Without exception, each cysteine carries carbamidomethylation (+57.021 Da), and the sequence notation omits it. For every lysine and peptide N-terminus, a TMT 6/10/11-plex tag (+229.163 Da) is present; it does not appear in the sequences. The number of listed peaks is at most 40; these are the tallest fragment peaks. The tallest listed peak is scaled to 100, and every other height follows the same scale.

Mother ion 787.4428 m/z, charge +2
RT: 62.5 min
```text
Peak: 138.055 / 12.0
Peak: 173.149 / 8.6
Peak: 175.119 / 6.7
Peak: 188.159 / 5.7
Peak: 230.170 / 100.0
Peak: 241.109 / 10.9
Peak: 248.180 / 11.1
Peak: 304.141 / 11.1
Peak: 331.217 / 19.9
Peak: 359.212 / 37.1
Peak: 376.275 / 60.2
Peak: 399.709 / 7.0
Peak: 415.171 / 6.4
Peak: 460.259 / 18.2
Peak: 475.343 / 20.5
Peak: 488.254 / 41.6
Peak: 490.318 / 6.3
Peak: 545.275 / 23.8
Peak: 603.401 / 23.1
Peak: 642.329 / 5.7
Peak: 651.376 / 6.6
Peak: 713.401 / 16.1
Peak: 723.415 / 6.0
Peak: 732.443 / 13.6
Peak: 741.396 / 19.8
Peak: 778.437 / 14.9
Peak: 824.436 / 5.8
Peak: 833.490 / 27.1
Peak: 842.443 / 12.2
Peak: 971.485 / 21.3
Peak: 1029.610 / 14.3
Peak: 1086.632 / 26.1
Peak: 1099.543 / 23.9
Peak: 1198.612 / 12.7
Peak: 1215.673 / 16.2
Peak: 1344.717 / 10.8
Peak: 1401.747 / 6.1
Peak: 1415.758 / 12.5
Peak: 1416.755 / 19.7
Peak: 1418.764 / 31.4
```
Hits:
1. EEGPVTEQVK (99%)
Modified residues: only the fixed ones
Protein: Ataxin-2-like protein (Atxn2l, Q7TQH0)
Residues: 649-658
Organism: Mus musculus
Residues the ladder does not order: none
Peak assignments: intact tag (230.170); a1 (331.217); b1 (359.212); y1 (376.275); a2 (460.259); y2 (475.343); b2 (488.254); b3 (545.275); y3 (603.401); b4 (642.329); a5 (713.401); y4 (732.443); b5 (741.396); parent-H2O++ (778.437); b6-H2O (824.436); y5 (833.490); b6 (842.443); b7 (971.485); y7 (1029.610); y8 (1086.632); b8 (1099.543); b9 (1198.612); y9 (1215.673)

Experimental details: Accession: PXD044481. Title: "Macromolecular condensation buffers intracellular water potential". Organism(s): Mus musculus. Recorded for this sample: material: primary lung fibroblasts; tmt channels: control, hypoosmotic, hyperosmotic, low temperature, high temperature (duplicates) mixed in one run. The digestion used trypsin. Setup: Q Exactive, HCD.